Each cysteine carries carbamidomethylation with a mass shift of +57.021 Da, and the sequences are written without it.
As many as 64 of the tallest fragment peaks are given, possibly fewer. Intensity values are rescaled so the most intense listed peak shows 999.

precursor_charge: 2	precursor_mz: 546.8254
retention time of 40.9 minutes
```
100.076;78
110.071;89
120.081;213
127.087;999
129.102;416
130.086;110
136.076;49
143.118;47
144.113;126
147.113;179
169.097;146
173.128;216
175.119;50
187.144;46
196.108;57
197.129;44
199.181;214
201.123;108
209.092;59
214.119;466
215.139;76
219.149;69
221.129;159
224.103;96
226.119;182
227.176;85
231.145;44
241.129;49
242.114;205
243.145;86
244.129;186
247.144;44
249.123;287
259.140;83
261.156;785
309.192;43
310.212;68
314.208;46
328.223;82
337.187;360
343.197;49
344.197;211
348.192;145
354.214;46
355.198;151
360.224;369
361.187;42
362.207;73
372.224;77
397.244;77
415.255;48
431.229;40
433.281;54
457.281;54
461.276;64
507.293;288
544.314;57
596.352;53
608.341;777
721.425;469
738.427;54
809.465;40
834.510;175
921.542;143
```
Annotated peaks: 120.081 [Imm-F]; 129.102 [y1-H2O]; 130.086 [y1-NH3]; 144.113 [a1]; 147.113 [y1]; 173.128 [int(SL-CO)]; 187.144 [int(IT-CO)]; 197.129 [int(IT-H2O)]; 199.181 [int(LI-CO)]; 201.123 [int(SL)]; 214.119 [int(VN)]; 215.139 [int(IT)]; 219.149 [int(FV-CO)]; 221.129 [int(TF-CO)]; 227.176 [int(LI)]; 231.145 [a2]; 241.129 [b2-H2O]; 242.114 [b2-NH3]; 243.145 [y2-H2O]; 244.129 [y2-NH3]; 247.144 [int(FV)]; 249.123 [int(TF)]; 259.140 [b2]; 261.156 [y2]; 310.212 [int(LIT-H2O)]; 314.208 [int(SLI)]; 328.223 [int(LIT)]; 343.197 [y3-NH3]; 344.197 [int(ITF-H2O)]; 348.192 [int(TFV)]; 354.214 [b3-H2O]; 355.198 [b3-NH3]; 360.224 [y3]; 361.187 [int(FVN)]; 362.207 [int(ITF)]; 372.224 [b3]; 415.255 [int(SLIT)]; 461.276 [y8++]; 507.293 [y4]; 608.341 [y5]; 721.425 [y6]; 834.510 [y7]; 921.542 [y8]
Candidate: (+43.01)-KSLITFVNK
Assignment confidence: 0.99
Chemical formula: C50H85N13O14; Monoisotopic mass: 1091.6339 Da; Intensity explained: 74%; Protein match: Beta-parvin (PARVB, Q9HBI1); Taxon: Homo sapiens; Residues the ladder does not order: none

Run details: Source species: Homo sapiens. Conditions of this sample: clinical group: histologically normal; time: adult; material: platelets; extract: SDS-PAGE gel protein fractionation; method: gel fractionation, LTQ Orbitrap Velos; fraction: 22. The proteins were cleaved with trypsin. Precursors were fragmented using HCD.